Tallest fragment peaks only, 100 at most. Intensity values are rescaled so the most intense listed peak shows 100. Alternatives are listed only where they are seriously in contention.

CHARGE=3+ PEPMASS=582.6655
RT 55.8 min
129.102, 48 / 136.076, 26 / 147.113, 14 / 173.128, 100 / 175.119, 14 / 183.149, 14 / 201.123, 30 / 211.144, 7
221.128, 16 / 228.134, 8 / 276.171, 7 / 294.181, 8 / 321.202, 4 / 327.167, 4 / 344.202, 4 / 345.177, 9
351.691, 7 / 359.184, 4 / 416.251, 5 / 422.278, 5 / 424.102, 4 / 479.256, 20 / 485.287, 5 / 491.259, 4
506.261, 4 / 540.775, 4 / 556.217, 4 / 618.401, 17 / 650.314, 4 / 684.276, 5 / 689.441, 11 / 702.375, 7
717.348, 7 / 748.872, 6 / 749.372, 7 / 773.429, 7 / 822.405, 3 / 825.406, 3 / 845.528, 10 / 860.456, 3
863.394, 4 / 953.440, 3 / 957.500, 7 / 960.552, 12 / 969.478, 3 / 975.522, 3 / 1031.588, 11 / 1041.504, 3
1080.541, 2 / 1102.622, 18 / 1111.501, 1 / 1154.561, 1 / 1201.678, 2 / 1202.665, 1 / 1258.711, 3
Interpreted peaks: y1+ +K = 147.113; y3+ +FK = 422.278; y5+ +PV = 618.401; y6+ +A = 689.441; y8+ +GV = 845.528; y9+ +D = 960.552; y10+ +A = 1031.588; y11+ +A = 1102.622; y12+ +V = 1201.678; y13+ +G = 1258.711; y16++ +SSL = 773.429; b2+ +TV = 201.123; y1-H2O+ = 129.102; a2+ = 173.128; internal-GVA = 228.134; internal-FK = 276.171; internal-SSLG = 345.177
Proposed peptide: TVSSLGVAADGVAPVFKK
Est. probability: 98%
Mods: none; Matched intensity: 58%; Cleavages seen: 11 of 17; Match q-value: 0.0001; Protein match: WW domain-binding protein 4 (Wbp4, Q61048); Precursor neutral mass: 1744.975 Da; Order taken from the database: T1-V2, S3-L5, G11-V12, P14-V15, F16-K17

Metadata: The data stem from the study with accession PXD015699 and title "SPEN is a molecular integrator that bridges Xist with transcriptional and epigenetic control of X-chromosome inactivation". This one is from Mus musculus. The study asks how the Xist-binding protein SPEN mediates gene silencing during X-chromosome loss of activity in mouse embryos and embryonic stem cells. Proteomics after GFP-trap pull-down from nuclear extracts was used to identify protein partners of SPEN's SPOC domain. Nuclear extracts from 50 million cells, sonication and Benzonase digestion, overnight GFP-trap magnetic agarose immunoprecipitation, five washes. Sample details: material: nuclear extract; extract: GFP-trap immunoprecipitate. Peptides were generated by digestion with trypsin. The spectra come from Q Exactive HF-X, and fragmentation was by HCD.